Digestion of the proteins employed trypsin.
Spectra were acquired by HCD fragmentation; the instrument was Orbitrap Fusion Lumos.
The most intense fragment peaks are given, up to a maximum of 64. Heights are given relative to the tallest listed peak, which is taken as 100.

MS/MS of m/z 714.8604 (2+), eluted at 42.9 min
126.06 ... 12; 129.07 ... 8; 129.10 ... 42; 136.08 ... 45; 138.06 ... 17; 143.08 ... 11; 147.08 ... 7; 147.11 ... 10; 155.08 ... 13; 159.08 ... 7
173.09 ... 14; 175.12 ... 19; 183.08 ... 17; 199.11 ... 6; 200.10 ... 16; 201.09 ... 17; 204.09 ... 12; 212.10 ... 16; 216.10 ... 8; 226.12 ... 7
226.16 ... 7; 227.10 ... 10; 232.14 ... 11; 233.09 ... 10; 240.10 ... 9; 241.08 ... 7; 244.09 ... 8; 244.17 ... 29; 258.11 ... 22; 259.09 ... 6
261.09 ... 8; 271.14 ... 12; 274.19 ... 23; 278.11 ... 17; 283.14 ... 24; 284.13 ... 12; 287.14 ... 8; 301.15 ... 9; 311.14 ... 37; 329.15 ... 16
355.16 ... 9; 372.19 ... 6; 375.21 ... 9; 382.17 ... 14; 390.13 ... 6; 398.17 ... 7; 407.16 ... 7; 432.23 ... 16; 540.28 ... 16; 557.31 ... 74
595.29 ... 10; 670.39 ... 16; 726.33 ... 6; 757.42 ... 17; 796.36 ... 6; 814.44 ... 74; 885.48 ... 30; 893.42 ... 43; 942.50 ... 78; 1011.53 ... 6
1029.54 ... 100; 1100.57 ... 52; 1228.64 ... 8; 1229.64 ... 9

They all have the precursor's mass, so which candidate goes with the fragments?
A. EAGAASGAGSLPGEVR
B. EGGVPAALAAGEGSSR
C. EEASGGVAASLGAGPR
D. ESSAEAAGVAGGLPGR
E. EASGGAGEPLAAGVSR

Candidate A: EAGAASGAGSLPGEVR. A count of matched b and y ions gives 14 for A, 2 for B, 2 for C, 2 for D and 3 for E.

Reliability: almost certain
Fragment ions: 129.07: AG internal, 143.08: AA internal, 155.08: PG internal, 159.08: AS internal, 173.09: a2, 175.12: y1, 183.08: b2-H2O, 200.10: AGA internal, 201.09: b2, 216.10: ASG internal, 240.10: b3-H2O, 258.11: b3, 271.14: AGAA internal, 274.19: y2, 284.13: PGE internal, 287.14: GAAS internal, 301.15: a4, 311.14: b4-H2O, 329.15: b4, 382.17: b5-H2O, 540.28: y5-NH3, 557.31: y5, 670.39: y6, 757.42: y7, 814.44: y8, 885.48: y9, 942.50: y10, 1011.53: y11-H2O, 1029.54: y11, 1100.57: y12, 1228.64: y14, 1229.64: y14 isotope